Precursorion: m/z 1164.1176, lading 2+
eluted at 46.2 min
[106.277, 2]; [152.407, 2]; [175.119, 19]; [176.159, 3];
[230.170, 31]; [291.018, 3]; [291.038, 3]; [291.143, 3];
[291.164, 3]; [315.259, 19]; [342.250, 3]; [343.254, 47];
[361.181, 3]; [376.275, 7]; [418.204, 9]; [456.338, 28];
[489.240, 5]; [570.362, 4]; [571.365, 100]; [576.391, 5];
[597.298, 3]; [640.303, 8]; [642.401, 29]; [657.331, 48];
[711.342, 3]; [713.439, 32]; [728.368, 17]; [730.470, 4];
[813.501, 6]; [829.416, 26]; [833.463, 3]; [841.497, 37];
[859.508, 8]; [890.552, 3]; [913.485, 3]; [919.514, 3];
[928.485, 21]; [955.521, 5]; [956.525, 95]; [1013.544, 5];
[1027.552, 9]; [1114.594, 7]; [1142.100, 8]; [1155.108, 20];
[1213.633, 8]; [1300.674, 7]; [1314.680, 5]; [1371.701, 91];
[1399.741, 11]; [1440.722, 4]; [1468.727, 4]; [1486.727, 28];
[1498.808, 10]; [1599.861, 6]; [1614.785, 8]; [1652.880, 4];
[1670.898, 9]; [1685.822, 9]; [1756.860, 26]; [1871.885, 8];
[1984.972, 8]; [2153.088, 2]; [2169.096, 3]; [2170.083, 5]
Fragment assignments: y1 +R = 175.12, y3 +GE = 361.18, y4 +G = 418.20, y5 +A = 489.24, y7 +PA = 657.33, y8 +A = 728.37, y9 +T = 829.42, y10 +V = 928.49, y11 +V = 1027.55, y12 +W = 1213.63, y13 +T = 1314.68, y14 +G = 1371.70, y15 +N[Deamidated] = 1486.73, y16 +Q = 1614.79, y17 +A = 1685.82, y18 +A = 1756.86, y19 +D = 1871.89, y20 +L = 1984.97, b1 +[TMT6plex]-I = 343.25, b2 +L = 456.34, b3 +D = 571.37, b4 +A = 642.40, b5 +A = 713.44, b6 +Q = 841.50, b7 +N[Deamidated] = 956.53, b8 +G = 1013.54, b9 +T = 1114.59, b10 +W = 1300.67, b11 +V = 1399.74, b12 +V = 1498.81, b13 +T = 1599.86, b14 +A = 1670.90, b20 = 2153.09, y7-NH3 = 640.30, y8-NH3 = 711.34, y15-H2O = 1468.73, b14-H2O = 1652.88, a1 = 315.26, a6 = 813.50, parent-H2O^2+ = 1155.11, tag ion = 230.17
Matches:
#1 [TMT6plex]-ILDAAQN[Deamidated]GTWVVTAPAAGGER - 0.99
Modified residues: a TMT 6/10/11-plex tag on the N-terminus and deamidation on N7 | Molecular formula: C99[13C]4H164N27[15N]O33 | Mass error: +3.7 ppm | Backbone bonds with an ion: 18 of 20 | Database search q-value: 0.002 | Source protein: XdhC family protein (DQK91_11385, A0A6P1ZHF5) | Precursor neutral mass: 2326.221 Da | Stretches of unproven order: P15-A16, G19-E20

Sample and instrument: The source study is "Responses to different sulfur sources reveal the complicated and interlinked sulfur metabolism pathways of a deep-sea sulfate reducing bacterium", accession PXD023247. The biological material was derived from Oceanidesulfovibrio marinus. Sample details: run type: fraction series; strain: CS1; material: cells. Protease for the digest: trypsin. Spectra from Q Exactive Plus, fragmentation method HCD.